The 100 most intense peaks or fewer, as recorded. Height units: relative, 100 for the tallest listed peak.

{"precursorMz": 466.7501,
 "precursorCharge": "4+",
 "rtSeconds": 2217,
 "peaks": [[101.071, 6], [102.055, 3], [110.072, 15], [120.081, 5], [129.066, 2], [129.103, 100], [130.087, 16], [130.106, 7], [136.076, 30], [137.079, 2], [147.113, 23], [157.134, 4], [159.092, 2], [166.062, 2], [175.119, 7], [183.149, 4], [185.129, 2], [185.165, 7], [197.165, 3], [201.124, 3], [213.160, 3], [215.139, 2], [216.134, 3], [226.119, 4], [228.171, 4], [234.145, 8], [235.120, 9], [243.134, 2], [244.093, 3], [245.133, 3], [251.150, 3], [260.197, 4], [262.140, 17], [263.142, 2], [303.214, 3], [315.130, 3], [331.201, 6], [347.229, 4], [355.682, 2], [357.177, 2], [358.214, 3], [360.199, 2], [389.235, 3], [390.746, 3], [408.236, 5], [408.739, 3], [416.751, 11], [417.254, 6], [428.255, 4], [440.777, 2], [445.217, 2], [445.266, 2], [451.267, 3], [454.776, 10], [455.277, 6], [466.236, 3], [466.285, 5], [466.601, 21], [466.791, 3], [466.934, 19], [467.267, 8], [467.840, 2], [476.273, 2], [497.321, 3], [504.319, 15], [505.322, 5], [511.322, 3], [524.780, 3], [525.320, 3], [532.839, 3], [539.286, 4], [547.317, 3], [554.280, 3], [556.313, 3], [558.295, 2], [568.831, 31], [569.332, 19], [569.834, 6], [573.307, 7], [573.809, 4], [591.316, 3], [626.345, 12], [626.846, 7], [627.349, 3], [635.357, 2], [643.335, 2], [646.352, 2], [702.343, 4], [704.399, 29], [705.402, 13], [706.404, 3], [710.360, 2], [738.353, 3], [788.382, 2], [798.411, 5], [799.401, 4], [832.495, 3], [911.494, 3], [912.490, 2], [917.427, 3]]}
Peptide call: KLADQYPHLHNAELSK
Estimated confidence: firm, 99%
Formula: C83H130N24O25 | Calculated mass: 1862.9639 Da | Precursor error: +4.0 ppm | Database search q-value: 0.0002 | Observed mass: 1862.971 Da
Labelled peaks:
- immonium Q, 101.071
- immonium E, 102.055
- immonium H, 110.072
- y1-H2O+, 129.103
- y1-NH3+, 130.087
- y1-H2O+ 13C, 130.106
- immonium Y, 136.076
- immonium Y 13C, 137.079
- y1+, 147.113
- y2-H2O+, 216.134
- y2+, 234.145
- int. ADQ, 315.130
- y3+, 347.229
- b4+, 428.255
- y4+, 476.273
- y9++, 524.780
- b5-NH3+, 539.286
- b5+, 556.313
- y10++, 573.307
- y10++ 13C, 573.809
- y6-H2O+, 643.335
- b6-NH3+, 702.343
- y12-NH3++, 710.360
- y7+, 798.411
- b7-NH3+, 799.401
- y8+, 911.494
- y8+ 13C, 912.490

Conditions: Biological source: Homo sapiens. Recorded for this sample: strain: VCaP; material: prostate cancer cell line. Proteins were cut into peptides with trypsin. These are HCD spectra acquired on Q Exactive Plus.